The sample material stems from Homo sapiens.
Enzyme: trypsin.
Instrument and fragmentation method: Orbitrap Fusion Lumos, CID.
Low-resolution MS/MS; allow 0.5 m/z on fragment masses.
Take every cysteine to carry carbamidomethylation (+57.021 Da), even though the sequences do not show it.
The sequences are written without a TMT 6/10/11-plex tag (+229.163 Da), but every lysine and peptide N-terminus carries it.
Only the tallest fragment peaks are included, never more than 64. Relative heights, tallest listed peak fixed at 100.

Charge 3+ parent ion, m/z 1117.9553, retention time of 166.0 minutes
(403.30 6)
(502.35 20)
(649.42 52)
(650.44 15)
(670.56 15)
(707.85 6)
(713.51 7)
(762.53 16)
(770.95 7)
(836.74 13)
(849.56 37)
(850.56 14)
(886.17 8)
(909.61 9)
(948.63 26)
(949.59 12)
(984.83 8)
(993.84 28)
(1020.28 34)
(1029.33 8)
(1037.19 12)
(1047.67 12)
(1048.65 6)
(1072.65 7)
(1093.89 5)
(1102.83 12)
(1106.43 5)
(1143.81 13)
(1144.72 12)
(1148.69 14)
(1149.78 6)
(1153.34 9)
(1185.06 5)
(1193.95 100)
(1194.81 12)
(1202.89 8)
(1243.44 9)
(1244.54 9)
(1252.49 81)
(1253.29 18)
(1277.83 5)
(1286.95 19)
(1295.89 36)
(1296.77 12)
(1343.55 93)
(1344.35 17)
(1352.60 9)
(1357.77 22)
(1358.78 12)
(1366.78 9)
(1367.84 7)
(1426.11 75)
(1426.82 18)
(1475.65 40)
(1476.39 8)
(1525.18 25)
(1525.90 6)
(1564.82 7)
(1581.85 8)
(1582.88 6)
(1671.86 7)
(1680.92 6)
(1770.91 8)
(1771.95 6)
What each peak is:
y3: 403.30
y4: 502.35
y5: 649.42
y6: 762.53
y7: 849.56
y8: 948.63
y9: 1047.67
y10: 1148.69
y12: 1366.78
y14: 1581.85
y15: 1680.92
b5: 713.51
b7: 909.61
b8: 1072.65
b9: 1143.81
b11: 1357.77
b15: 1671.86
b15++: 836.74
b16: 1770.91
b16++: 886.17
b18++: 993.84
b19++: 1029.33
b20++: 1102.83
b21++: 1153.34
b22++: 1202.89
b23++: 1252.49
b25++: 1352.60
b26++: 1426.11
b27++: 1475.65
b28++: 1525.18
y11-H2O: 1277.83
y14-NH3: 1564.82
b18-H2O++: 984.83
b19-H2O++: 1020.28
b20-H2O++: 1093.89
b22-H2O++: 1193.95
b23-H2O++: 1243.44
b24-H2O++: 1286.95
b25-H2O++: 1343.55
y11 or b24++: 1295.89
y5 M+1: 650.44
y7 M+1: 850.56
y8 M+1: 949.59
y9 M+1: 1048.65
b9 M+1: 1144.72
y10 M+1: 1149.78
b11 M+1: 1358.78
y12 M+1: 1367.84
y14 M+1: 1582.88
b16 M+1: 1771.95
Best hit: AGVQQPVYATIGSGIVNTAFTVVSLFVVER
Assignment confidence: 99%
PTMs: only the fixed ones; Theoretical neutral mass: 3350.8441 Da; Mass error: -0.0 ppm; Intensity explained: 87%; Cleavages seen: 18 of 29; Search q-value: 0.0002; Organism: Homo sapiens; Neutral mass: 3350.844 Da; Stretches of unproven order: A1-Q5, P6-V7, T10-I11, G12-I15, N17-T18, E29-R30